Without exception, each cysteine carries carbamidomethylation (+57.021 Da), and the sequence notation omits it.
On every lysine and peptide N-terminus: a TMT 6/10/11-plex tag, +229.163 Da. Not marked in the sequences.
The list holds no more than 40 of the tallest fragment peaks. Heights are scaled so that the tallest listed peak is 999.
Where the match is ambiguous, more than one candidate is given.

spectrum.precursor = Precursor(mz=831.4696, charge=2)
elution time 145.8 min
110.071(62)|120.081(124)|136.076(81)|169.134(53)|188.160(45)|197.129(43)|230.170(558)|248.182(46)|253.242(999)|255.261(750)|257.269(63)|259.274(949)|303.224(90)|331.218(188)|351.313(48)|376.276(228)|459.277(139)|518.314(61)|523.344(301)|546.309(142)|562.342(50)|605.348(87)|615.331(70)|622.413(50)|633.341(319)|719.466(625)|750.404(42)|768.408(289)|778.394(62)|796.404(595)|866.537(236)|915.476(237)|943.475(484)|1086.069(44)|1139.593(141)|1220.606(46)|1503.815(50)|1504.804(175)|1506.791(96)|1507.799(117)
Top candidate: TQSSYFPVFK (almost certain, 99%)
Modifications: only the fixed ones | Monoisotopic mass: 1660.9230 Da | Matched intensity: 59% | Observed mass: 1660.925 Da
Matched peaks: {"y1": 376.28, "y2": 523.34, "y3": 622.41, "y4": 719.47, "y5": 866.54, "b1": 331.22, "b2": 459.28, "b3": 546.31, "b4": 633.34, "b5": 796.40, "b6": 943.48, "b8": 1139.59, "b4-H2O": 615.33, "b5-H2O": 778.39, "a1": 303.22, "a3": 518.31, "a4": 605.35, "a5": 768.41, "a6": 915.48, "internal PV-CO": 169.13, "internal PV": 197.13, "Imm-F": 120.08, "Imm-Y": 136.08, "tag ion": 230.17}

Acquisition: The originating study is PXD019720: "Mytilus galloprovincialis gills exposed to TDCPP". Sample source (organism): Mytilus galloprovincialis. Conditions of this sample: run type: fraction series; material: gills; mixed conditions: control, solvent control (acetone) and TDCPP 10 µg/L at 7 and 28 days; extract: high pH reversed-phase peptide fraction; fraction: fraction 7. Cleavage enzyme: trypsin. Data acquired on LTQ Orbitrap Elite.